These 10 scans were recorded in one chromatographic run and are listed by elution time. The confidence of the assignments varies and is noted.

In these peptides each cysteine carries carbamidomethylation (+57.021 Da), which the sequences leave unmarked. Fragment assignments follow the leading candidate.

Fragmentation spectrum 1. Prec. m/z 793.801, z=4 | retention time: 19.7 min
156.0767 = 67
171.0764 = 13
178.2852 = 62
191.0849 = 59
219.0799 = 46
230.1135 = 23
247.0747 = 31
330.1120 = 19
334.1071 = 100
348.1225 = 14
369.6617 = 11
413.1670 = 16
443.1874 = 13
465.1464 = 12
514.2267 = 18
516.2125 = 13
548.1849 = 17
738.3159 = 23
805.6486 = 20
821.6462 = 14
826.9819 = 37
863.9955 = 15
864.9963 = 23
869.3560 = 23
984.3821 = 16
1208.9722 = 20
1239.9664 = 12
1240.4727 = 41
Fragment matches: 334.1071 -> b3, 156.0767 -> y1, 191.0849 -> a2, 219.0799 -> b2, 826.9819 -> y23^3, 247.0747 -> int(MD), 869.3560 -> y8, 230.1135 -> int(TQ), 738.3159 -> y7, 330.1120 -> int(DMT-H2O), 514.2267 -> y5, 548.1849 -> b5-H2O, 413.1670 -> int(PEGE), 984.3821 -> y9, 348.1225 -> int(DMT), 443.1874 -> y4, 465.1464 -> b4, 1239.9664 -> y23^2, 369.6617 -> y7^2
Matches:
1. SMDMTQPEGEHSAHEGM[Oxidation]EGMDMSHAESAH | tentative
2. SMDMTQPEGEHSAHEGMEGM[Oxidation]DMSHAESAH | speculative

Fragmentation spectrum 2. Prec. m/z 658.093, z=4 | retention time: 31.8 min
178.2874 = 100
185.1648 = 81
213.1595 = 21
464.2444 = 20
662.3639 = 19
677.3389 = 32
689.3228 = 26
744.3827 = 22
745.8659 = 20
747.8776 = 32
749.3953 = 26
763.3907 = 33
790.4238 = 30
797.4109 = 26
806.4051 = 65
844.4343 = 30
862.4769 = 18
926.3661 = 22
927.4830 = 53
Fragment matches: 185.1648 -> a2, 806.4051 -> y21^3, 927.4830 -> y8, 763.3907 -> y20^3, 677.3389 -> y6, 790.4238 -> y7, 744.3827 -> y19^3, 213.1595 -> b2, 464.2444 -> y8^2
Matches:
1. VLEGQIDDRESPLHIHLGQVMSR | good
Mods: none
Chemical formula: C112H185N35O36S
Calculated mass: 2628.3442 Da
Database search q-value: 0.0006

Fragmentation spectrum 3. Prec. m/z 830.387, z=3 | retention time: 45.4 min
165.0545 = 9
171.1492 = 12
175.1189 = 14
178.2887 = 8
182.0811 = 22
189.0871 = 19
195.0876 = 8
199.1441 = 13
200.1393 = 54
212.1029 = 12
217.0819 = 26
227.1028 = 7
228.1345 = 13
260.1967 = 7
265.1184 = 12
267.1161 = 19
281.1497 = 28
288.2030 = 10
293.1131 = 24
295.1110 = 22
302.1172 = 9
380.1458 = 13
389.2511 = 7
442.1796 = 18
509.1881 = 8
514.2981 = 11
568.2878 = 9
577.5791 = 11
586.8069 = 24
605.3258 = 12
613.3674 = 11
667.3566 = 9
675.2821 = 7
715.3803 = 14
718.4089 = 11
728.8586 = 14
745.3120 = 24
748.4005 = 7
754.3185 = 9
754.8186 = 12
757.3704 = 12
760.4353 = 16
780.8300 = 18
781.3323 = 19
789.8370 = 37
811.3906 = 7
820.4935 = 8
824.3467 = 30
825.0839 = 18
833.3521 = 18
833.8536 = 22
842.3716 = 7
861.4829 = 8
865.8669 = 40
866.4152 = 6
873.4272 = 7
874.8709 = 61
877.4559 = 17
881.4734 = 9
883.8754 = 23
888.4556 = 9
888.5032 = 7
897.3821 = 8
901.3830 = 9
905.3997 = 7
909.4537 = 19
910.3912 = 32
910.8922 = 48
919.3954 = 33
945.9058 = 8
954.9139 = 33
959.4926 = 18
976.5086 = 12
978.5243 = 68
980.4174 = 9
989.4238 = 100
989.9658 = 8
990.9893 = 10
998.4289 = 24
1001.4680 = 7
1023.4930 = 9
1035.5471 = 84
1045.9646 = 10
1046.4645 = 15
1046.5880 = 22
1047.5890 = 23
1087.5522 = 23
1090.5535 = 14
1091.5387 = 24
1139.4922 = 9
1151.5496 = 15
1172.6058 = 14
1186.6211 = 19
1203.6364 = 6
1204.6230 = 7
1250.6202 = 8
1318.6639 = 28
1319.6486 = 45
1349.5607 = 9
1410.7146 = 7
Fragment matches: 217.0819 -> b2, 1087.5522 -> y10-CH4SO, 189.0871 -> a2, 909.4537 -> y16^2, 1186.6211 -> y11-CH4SO, 959.4926 -> y9-CH4SO, 877.4559 -> y16-CH4SO^2, 1151.5496 -> y10, 175.1189 -> y1, 728.8586 -> y13-H2O^2, 380.1458 -> b3, 514.2981 -> y4, 288.2030 -> y2, 990.9893 -> y17^2, 1023.4930 -> y9, 888.4556 -> y8-CH4SO, 1250.6202 -> y11, 509.1881 -> b4, 1410.7146 -> y13-CH4SO, 811.3906 -> y14^2, 748.4005 -> y6
Matches:
1. SEYEYPVFSHVQAGM[Oxidation]FSPELR | good
Mods: oxidation on M15
Chemical formula: C113H161N27O35S
Calculated mass: 2488.1369 Da
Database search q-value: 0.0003

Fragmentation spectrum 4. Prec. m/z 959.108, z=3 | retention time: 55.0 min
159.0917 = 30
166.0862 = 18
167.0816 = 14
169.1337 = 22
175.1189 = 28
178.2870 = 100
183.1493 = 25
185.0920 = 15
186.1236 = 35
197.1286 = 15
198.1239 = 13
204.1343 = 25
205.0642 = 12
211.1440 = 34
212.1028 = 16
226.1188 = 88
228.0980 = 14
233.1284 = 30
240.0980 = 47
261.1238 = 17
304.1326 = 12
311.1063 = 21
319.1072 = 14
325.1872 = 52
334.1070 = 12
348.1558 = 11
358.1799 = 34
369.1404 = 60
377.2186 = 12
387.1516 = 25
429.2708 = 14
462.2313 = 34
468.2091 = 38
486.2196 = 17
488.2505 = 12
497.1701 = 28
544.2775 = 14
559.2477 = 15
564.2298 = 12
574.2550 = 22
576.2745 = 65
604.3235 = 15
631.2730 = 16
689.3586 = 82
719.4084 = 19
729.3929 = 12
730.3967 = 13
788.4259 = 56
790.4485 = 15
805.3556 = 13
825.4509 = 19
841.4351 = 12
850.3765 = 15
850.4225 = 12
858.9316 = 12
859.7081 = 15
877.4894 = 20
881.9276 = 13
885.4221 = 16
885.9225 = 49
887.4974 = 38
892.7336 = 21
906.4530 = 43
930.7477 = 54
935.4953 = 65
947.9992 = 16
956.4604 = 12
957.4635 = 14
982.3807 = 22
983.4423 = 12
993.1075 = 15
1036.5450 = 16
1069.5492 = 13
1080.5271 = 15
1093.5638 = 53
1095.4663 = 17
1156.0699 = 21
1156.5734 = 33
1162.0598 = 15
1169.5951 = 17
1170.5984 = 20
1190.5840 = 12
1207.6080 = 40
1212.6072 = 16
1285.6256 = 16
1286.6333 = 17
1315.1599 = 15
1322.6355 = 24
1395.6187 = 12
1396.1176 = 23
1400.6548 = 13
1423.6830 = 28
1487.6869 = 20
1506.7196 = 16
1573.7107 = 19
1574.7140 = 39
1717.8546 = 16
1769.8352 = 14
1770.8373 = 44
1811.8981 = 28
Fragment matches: 689.3586 -> y6, 576.2745 -> y5, 935.4953 -> y8, 369.1404 -> b3-H2O, 788.4259 -> y7, 1093.5638 -> y10, 240.0980 -> b2-H2O, 1207.6080 -> y11, 468.2091 -> b4-H2O, 462.2313 -> y4, 358.1799 -> int(PLM[Oxidation]), 175.1189 -> y1, 1423.6830 -> y13, 497.1701 -> int(YM[Oxidation]GE), 387.1516 -> b3, 1322.6355 -> y12, 982.3807 -> b8, 574.2550 -> int(PLM[Oxidation]TD), 1095.4663 -> b9, 486.2196 -> b4, 1506.7196 -> y14-CH4SO, 631.2730 -> b5-H2O, 1036.5450 -> y9, 559.2477 -> y5-NH3, 881.9276 -> y16-H2O^2, 334.1070 -> int(M[Oxidation]GE), 1190.5840 -> y11-NH3
Matches:
1. EQEVYM[Oxidation]GEIPLM[Oxidation]TDNGTFVINGTER | firm
Mods: oxidation on M6 and oxidation on M12
Chemical formula: C122H191N31O45S2
Calculated mass: 2874.3052 Da
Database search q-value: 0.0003

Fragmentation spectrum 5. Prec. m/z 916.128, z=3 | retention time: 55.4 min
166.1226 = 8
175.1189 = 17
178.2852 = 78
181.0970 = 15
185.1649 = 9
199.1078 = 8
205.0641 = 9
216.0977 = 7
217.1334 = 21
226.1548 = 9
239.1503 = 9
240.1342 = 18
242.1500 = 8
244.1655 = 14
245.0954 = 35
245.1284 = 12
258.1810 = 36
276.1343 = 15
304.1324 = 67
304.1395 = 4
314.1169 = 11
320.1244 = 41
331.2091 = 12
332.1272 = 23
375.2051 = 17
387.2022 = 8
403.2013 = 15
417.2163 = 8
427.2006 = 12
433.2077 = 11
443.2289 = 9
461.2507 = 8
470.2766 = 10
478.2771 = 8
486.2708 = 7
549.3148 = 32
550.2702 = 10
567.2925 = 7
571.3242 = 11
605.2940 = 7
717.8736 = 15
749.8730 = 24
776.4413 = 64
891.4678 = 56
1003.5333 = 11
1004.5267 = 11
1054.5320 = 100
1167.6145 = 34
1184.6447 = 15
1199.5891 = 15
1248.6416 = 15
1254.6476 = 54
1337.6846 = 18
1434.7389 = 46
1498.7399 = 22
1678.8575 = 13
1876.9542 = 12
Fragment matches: 1054.5320 -> y9, 304.1324 -> b3, 776.4413 -> y7, 891.4678 -> y8, 1254.6476 -> y11, 1434.7389 -> y13-CH4SO, 245.0954 -> int(PM[Oxidation]), 1167.6145 -> y10, 549.3148 -> y5, 749.8730 -> y13^2, 332.1272 -> int(PM[Oxidation]S), 1498.7399 -> y13, 217.1334 -> int(PF-CO), 240.1342 -> b3-CH4SO, 1337.6846 -> y12-CH4SO, 375.2051 -> a4, 175.1189 -> y1, 1248.6416 -> b11, 1199.5891 -> b21-H2O^2, 181.0970 -> int(PT-H2O), 717.8736 -> y13-CH4SO^2, 276.1343 -> a3, 403.2013 -> b4, 1184.6447 -> b11-CH4SO, 1678.8575 -> y15-CH4SO, 331.2091 -> y3, 1876.9542 -> y17-CH4SO, 245.1284 -> int(PF), 314.1169 -> int(PM[Oxidation]S-H2O), 1004.5267 -> b9, 550.2702 -> b5, 226.1548 -> int(KP), 443.2289 -> int(PTPF), 205.0641 -> int(GM[Oxidation]), 461.2507 -> y4-NH3, 199.1078 -> int(PT), 478.2771 -> y4, 486.2708 -> b5-CH4SO
Matches:
1. VGM[Oxidation]VFQKPTPFPM[Oxidation]SIYDNIAFGVR | firm
Mods: oxidation on M3 and oxidation on M13
Chemical formula: C127H192N30O34S2
Calculated mass: 2745.3659 Da
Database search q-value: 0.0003

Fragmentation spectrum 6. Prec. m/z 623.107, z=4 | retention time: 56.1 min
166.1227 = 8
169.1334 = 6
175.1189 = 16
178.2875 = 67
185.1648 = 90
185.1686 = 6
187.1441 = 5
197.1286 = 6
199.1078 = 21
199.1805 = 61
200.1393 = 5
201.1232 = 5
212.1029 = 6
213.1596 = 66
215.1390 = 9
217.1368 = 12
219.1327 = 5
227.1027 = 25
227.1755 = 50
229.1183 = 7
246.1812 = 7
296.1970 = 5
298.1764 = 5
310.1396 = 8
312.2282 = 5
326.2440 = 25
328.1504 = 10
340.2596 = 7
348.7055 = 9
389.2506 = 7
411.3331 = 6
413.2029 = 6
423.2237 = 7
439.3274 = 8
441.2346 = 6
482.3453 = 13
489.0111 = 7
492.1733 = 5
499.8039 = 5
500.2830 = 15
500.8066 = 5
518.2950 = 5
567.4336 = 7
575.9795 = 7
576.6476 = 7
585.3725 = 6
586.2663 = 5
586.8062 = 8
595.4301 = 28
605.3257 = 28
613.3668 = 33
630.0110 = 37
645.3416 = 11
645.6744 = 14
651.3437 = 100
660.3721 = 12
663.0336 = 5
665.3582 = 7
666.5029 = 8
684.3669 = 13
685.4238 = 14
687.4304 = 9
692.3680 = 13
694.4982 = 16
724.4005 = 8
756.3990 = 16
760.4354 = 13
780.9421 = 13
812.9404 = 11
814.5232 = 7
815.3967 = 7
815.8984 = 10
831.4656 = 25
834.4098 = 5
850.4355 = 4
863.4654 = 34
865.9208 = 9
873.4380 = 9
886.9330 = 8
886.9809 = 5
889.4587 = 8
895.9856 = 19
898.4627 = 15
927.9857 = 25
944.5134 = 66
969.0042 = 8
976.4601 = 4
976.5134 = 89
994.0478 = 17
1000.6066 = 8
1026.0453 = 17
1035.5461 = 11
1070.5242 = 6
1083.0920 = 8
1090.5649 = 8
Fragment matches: 651.3437 -> y15^3, 185.1648 -> a2, 976.5134 -> y15^2, 944.5134 -> y15-CH4SO^2, 213.1596 -> b2, 863.4654 -> y13^2, 613.3668 -> b11-H2O^2, 831.4656 -> y13-CH4SO^2, 326.2440 -> b3, 927.9857 -> y14^2, 895.9856 -> y14-CH4SO^2, 1026.0453 -> y16^2, 994.0478 -> y16-CH4SO^2, 756.3990 -> y11^2, 175.1189 -> y1, 684.3669 -> y16^3, 780.9421 -> y12-CH4SO^2, 692.3680 -> y10^2, 660.3721 -> y10-CH4SO^2, 812.9404 -> y12^2, 328.1504 -> int(PET), 439.3274 -> b4, 310.1396 -> int(PET-H2O), 724.4005 -> y11-CH4SO^2, 340.2596 -> int(LII), 575.9795 -> y13^3, 411.3331 -> a4, 441.2346 -> int(PETL)
Matches:
1. VLIIVPETLQHQWLVEM[Oxidation]LRR | firm
Mods: oxidation on M17
Chemical formula: C114H189N31O29S
Calculated mass: 2488.3988 Da
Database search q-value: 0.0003

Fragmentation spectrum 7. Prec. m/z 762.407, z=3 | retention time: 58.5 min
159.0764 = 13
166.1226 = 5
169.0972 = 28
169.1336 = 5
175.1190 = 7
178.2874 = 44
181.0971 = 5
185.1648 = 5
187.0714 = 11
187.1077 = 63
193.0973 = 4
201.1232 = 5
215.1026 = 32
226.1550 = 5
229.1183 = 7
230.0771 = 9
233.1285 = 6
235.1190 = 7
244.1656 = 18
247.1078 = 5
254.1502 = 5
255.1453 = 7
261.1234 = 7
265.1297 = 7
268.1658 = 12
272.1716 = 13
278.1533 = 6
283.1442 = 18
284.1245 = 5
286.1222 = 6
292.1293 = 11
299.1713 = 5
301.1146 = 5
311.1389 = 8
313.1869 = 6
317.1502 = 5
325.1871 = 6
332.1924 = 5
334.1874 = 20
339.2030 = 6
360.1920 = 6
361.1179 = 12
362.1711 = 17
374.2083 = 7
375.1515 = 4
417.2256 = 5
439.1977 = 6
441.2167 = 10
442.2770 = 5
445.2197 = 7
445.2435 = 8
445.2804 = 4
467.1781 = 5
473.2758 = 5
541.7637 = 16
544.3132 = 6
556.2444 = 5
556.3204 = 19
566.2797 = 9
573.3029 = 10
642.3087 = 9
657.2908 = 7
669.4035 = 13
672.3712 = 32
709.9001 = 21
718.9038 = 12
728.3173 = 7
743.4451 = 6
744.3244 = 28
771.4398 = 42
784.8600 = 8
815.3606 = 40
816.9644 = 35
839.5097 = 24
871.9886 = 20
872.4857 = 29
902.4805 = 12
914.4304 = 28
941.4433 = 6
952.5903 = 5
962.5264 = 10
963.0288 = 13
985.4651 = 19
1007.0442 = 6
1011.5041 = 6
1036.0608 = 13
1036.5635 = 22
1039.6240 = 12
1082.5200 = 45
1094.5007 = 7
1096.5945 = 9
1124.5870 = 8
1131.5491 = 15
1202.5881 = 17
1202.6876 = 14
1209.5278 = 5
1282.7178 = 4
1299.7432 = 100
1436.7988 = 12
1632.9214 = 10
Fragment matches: 1299.7432 -> y12, 187.1077 -> a2, 816.9644 -> y15^2, 215.1026 -> b2, 872.4857 -> y16-NH3^2, 839.5097 -> y8, 1036.5635 -> y18^2 isotope, 709.9001 -> y13-H2O^2, 871.9886 -> y16-H2O^2, 334.1874 -> int(PVH), 556.3204 -> y5, 362.1711 -> b3, 1202.6876 -> y11, 963.0288 -> y17^2 isotope, 669.4035 -> y6, 1036.0608 -> y18^2, 272.1716 -> y2, 718.9038 -> y13^2, 1039.6240 -> y10, 1436.7988 -> y13, 268.1658 -> int(AVP), 1632.9214 -> y15, 962.5264 -> y17^2, 255.1453 -> y2-NH3, 175.1190 -> y1, 439.1977 -> int(FYQ), 325.1871 -> int(QPV), 299.1713 -> int(LNA), 952.5903 -> y9, 442.2770 -> y4, 1282.7178 -> y12-NH3
Matches:
1. DVFYQPVHPYSIGLLNAVPR | firm
Mods: none
Chemical formula: C108H161N27O28
Calculated mass: 2284.2004 Da
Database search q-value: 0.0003

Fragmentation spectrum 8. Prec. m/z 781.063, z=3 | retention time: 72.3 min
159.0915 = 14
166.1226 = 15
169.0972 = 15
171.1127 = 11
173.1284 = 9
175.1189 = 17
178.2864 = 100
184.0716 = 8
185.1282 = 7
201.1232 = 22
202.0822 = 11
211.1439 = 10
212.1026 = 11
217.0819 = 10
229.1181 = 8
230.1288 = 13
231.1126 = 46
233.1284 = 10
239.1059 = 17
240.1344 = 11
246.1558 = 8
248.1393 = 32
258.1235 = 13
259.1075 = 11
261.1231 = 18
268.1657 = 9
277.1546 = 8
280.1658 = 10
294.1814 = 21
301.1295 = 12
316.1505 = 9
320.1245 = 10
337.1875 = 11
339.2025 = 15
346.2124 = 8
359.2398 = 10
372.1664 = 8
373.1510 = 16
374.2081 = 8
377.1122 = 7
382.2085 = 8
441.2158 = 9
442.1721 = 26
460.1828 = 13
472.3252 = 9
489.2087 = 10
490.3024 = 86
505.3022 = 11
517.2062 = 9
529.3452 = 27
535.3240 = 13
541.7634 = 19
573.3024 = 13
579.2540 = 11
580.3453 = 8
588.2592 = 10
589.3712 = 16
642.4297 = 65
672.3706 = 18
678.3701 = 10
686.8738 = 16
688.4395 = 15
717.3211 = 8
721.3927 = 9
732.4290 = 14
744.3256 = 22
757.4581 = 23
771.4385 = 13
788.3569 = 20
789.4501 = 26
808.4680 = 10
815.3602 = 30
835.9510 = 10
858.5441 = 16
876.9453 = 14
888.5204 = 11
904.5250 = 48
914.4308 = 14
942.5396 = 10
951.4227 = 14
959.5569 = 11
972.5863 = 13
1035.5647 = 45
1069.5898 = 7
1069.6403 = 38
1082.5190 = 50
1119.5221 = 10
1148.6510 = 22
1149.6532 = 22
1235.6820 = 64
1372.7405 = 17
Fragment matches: 642.4297 -> y6, 1235.6820 -> y11, 904.5250 -> y8, 1035.5647 -> y9, 248.1393 -> a2, 529.3452 -> y5, 757.4581 -> y7, 1149.6532 -> y10 isotope, 1148.6510 -> y10, 788.3569 -> b7-H2O, 1372.7405 -> y12, 175.1189 -> y1, 373.1510 -> b3-NH3, 686.8738 -> y12^2, 951.4227 -> b8-H2O, 258.1235 -> b2-H2O, 460.1828 -> b4-NH3, 259.1075 -> b2-NH3, 359.2398 -> y3, 588.2592 -> b10-H2O^2, 517.2062 -> int(TDYH), 472.3252 -> y4, 246.1558 -> y2, 372.1664 -> b3-H2O
Matches:
1. QFNSITDYHSLMFDLGIIAR | firm
Mods: none
Chemical formula: C106H161N27O31S
Calculated mass: 2340.1573 Da
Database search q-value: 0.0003

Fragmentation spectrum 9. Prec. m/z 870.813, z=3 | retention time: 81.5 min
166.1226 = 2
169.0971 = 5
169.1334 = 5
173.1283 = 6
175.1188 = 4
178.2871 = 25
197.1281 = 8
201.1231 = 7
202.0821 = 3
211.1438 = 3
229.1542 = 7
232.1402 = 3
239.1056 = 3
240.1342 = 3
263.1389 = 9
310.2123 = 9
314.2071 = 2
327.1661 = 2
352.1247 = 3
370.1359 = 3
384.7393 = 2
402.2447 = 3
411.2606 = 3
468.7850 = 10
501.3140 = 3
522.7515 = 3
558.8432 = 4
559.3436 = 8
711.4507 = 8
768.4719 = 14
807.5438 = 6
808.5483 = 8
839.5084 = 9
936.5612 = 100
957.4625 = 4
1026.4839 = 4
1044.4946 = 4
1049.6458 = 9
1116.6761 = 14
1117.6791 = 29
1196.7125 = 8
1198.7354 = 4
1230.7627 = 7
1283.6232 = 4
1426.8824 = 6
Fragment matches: 936.5612 -> y9, 768.4719 -> y7, 468.7850 -> y9^2, 839.5084 -> y8, 310.2123 -> int(PIV), 1049.6458 -> y10, 1196.7125 -> y11, 711.4507 -> y6, 201.1231 -> int(SL), 173.1283 -> int(SL-CO), 169.0971 -> int(PA), 1283.6232 -> b15-H2O, 175.1188 -> y1, 957.4625 -> b11, 1044.4946 -> b12, 1026.4839 -> b12-H2O, 211.1438 -> int(IP), 402.2447 -> y3, 501.3140 -> y4, 202.0821 -> b2, 384.7393 -> y7^2
Matches:
1. SNGGGALTEAVSLSGLFIPAGPIVQVR | good
Mods: none
Chemical formula: C116H192N32O36
Calculated mass: 2609.4177 Da
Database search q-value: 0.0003

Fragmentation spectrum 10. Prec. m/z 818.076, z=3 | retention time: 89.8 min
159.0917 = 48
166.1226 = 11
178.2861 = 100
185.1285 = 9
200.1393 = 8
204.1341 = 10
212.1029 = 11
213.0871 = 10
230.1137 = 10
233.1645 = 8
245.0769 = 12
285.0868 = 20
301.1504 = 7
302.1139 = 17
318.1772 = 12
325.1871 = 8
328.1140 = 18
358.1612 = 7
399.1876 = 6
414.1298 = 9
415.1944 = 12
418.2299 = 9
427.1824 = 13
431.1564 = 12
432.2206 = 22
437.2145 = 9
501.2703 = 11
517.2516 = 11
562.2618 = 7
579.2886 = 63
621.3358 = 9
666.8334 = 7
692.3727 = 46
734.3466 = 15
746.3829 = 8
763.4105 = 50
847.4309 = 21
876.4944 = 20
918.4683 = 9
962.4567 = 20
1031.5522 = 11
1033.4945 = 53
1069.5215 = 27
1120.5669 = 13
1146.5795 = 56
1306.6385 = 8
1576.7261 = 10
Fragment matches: 579.2886 -> y5, 1146.5795 -> b11, 1033.4945 -> b10, 763.4105 -> y7, 159.0917 -> imm. W, 692.3727 -> y6, 432.2206 -> y4, 847.4309 -> b8, 876.4944 -> y8, 962.4567 -> b9, 328.1140 -> b3, 302.1139 -> int(WD), 734.3466 -> b7, 427.1824 -> b4, 1120.5669 -> y10, 431.1564 -> int(WDE), 318.1772 -> y3, 415.1944 -> y4-NH3, 245.0769 -> int(DE), 517.2516 -> b10^2, 1576.7261 -> b14, 213.0871 -> b2, 204.1341 -> y2, 437.2145 -> int(AHID), 185.1285 -> int(AI), 746.3829 -> y7-NH3, 1306.6385 -> y11, 301.1504 -> y3-NH3, 562.2618 -> y5-NH3, 666.8334 -> b12^2, 358.1612 -> int(DEL), 399.1876 -> a4
Matches:
1. DPDVVAHIDAIWDELAIFNNGK | firm
Mods: none
Chemical formula: C111H166N28O35
Calculated mass: 2451.2070 Da
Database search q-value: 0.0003

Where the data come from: The sample was sourced from Escherichia coli. Conditions of this sample: run type: fraction series; strain: K12; material: affinity pull-down eluate from cell lysate; genotype: SPA-tagged yacL; treatment: anti-FLAG pull-down, bait YacL; extract: sulfo-SDA crosslinked tryptic peptides, peptide size exclusion fraction; fraction: SEC fraction 07. Digestion: trypsin. Instrument = Orbitrap Fusion Lumos.